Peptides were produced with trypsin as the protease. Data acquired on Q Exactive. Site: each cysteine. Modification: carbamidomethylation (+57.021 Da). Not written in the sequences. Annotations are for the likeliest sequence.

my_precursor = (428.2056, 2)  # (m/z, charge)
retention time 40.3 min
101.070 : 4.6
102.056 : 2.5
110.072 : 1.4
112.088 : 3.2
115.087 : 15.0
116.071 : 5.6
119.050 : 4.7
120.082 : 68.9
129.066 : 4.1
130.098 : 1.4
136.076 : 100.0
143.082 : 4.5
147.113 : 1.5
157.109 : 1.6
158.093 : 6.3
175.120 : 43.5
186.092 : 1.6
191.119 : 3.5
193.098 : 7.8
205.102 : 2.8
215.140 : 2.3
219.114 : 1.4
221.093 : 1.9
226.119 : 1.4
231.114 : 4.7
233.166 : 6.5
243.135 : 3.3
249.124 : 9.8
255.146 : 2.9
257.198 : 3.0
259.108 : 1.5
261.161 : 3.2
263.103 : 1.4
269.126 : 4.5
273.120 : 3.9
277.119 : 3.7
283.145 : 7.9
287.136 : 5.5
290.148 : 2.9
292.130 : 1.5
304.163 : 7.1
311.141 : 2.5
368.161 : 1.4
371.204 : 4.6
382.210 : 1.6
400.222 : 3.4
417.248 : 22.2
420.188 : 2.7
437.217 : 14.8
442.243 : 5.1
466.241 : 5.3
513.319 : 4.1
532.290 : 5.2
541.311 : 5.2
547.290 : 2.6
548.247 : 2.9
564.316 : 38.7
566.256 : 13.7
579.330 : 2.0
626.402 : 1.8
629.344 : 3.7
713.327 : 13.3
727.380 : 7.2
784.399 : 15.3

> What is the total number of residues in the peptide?
It has 7 residues.

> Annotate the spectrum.
y1	175.120
y3	437.217
y5	713.327
b2	143.082
b3	290.148
b5	566.256
y1-H2O	157.109
y1-NH3	158.093
y2-NH3	273.120
y3-NH3	420.188
b5-H2O	548.247
a2	115.087
imm E	102.056
imm R-NH3	112.088
imm F	120.082

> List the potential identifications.
AAFEFDR
Conf.: 0.98
Could also be: n/a
Another precursor seems to contribute: AGYFLER, 2+, precursor 428.22. Ions: b2 129.066, b3 292.130, y2 304.163, y3 417.248, y4 564.316, y5 727.380, y6 784.399